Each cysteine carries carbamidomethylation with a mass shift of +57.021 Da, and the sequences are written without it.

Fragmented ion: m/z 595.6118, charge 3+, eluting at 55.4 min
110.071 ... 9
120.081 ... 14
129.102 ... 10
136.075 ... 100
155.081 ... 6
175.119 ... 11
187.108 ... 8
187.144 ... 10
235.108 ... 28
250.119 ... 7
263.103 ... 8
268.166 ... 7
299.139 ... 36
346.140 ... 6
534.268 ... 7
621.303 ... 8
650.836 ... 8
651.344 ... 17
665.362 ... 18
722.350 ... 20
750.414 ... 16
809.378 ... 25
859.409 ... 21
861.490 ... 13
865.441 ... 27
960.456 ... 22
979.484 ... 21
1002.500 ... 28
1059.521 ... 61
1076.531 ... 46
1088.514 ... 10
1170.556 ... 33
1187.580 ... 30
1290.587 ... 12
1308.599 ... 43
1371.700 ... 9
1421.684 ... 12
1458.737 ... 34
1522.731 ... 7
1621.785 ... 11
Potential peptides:
1) DFTIGYQTHTSEMVR (0.99)
Mods: none | Calculated mass: 1783.8199 Da | Mass error: -3.6 ppm | Share of listed intensity explained: 41% | Backbone bonds with an ion: 10 of 14 | Order taken from the database: D1-F2, G5-Y6, E12-V14
Peaks accounted for:
110.071 ... 9 imm H
120.081 ... 14 imm F
129.102 ... 10 ?
136.075 ... 100 imm Y
155.081 ... 6 ?
175.119 ... 11 y1
187.108 ... 8 ?
187.144 ... 10 ?
235.108 ... 28 a2
250.119 ... 7 ?
263.103 ... 8 b2
268.166 ... 7 ?
299.139 ... 36 ?
346.140 ... 6 b3-H2O
534.268 ... 7 y4
621.303 ... 8 y5
650.836 ... 8 ?
651.344 ... 17 ?
665.362 ... 18 ?
722.350 ... 20 y6
750.414 ... 16 ?
809.378 ... 25 ?
859.409 ... 21 y7
861.490 ... 13 ?
865.441 ... 27 ?
960.456 ... 22 y8
979.484 ... 21 ?
1002.500 ... 28 ?
1059.521 ... 61 ?
1076.531 ... 46 ?
1088.514 ... 10 y9
1170.556 ... 33 ?
1187.580 ... 30 ?
1290.587 ... 12 y11-H2O
1308.599 ... 43 y11
1371.700 ... 9 ?
1421.684 ... 12 y12
1458.737 ... 34 ?
1522.731 ... 7 y13
1621.785 ... 11 ?
Looks chimeric with: LPGIGFSDQQK (2+, m/z 595.31): b3 268.166, y7 809.378, y9 979.484, y10 1076.531

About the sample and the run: The enzyme used for digestion was trypsin. Acquisition was done on Orbitrap Exploris 480.